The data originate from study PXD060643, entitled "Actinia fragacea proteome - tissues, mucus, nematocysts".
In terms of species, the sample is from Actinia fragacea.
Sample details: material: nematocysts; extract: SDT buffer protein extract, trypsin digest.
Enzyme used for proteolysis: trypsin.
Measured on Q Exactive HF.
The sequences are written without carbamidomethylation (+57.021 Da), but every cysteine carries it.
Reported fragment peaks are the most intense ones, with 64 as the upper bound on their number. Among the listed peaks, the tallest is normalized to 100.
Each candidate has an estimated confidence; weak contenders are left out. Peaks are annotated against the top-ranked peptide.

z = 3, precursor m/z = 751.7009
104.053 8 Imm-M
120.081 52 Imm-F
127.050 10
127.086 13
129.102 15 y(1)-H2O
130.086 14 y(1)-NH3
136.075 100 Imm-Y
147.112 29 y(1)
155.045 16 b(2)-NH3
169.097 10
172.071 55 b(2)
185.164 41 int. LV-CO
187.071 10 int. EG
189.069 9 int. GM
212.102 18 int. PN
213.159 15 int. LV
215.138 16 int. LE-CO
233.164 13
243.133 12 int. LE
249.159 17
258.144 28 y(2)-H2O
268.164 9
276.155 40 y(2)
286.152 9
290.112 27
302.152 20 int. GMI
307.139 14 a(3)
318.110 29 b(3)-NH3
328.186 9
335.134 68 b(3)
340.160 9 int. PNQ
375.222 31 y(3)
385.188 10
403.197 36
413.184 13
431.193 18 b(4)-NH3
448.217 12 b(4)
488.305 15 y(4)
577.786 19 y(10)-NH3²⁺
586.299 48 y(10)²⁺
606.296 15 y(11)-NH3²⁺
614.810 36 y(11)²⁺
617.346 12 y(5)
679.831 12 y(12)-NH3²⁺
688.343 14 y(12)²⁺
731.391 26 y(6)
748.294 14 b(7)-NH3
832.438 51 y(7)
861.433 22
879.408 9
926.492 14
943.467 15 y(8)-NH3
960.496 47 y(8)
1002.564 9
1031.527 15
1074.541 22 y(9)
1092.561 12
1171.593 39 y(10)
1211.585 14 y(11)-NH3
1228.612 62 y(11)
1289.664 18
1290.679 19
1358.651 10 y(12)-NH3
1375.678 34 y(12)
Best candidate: GNYLEGMIFGPNQTNELVEK [firm]
Modified residues: none
Chemical formula: C99H153N25O33S
Calculated mass: 2252.0783 Da
Precursor mass error: +1.1 ppm
Intensity explained: 80%
Cleavages seen: 15 of 19
Precursor neutral mass: 2252.081 Da
Order taken from the database: G1-N2, E5-I8